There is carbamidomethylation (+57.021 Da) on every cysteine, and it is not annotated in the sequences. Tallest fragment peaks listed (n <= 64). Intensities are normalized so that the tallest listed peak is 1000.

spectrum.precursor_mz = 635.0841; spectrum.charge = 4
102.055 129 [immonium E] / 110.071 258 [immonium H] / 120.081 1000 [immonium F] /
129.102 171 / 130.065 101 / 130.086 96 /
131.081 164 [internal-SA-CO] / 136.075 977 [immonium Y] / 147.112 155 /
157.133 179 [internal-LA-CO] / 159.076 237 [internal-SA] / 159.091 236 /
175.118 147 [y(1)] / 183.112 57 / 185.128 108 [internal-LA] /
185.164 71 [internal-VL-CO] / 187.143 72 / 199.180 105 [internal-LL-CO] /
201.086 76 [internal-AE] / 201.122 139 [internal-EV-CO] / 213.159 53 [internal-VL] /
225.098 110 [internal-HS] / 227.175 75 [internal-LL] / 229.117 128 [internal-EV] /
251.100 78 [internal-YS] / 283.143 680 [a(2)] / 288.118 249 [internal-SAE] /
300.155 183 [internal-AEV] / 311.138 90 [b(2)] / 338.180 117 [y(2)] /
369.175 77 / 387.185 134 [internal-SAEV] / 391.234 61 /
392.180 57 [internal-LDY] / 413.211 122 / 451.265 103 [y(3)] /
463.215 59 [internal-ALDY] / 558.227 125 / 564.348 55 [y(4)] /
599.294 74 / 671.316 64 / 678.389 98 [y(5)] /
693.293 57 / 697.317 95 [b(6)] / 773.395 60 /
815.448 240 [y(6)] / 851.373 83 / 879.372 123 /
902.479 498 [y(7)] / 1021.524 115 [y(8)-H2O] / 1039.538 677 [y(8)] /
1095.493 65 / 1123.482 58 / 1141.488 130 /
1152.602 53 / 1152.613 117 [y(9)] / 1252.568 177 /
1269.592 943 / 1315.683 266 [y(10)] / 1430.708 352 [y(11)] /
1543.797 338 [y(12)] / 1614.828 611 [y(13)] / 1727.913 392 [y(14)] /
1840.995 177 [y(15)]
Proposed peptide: FYSAEVLLALDYLHSHNIIYR
Reliability: high, 99%
Calculated mass: 2536.3114 Da; Matched intensity: 76%; Backbone bonds with an ion: 16 of 20; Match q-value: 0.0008; Residues the ladder does not order: F1-Y2, S3-V6

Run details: Protein digestion was performed with trypsin. Instrument used: Q Exactive. Processing: isotope clusters collapsed and converted to charge 1; other peaks left as measured.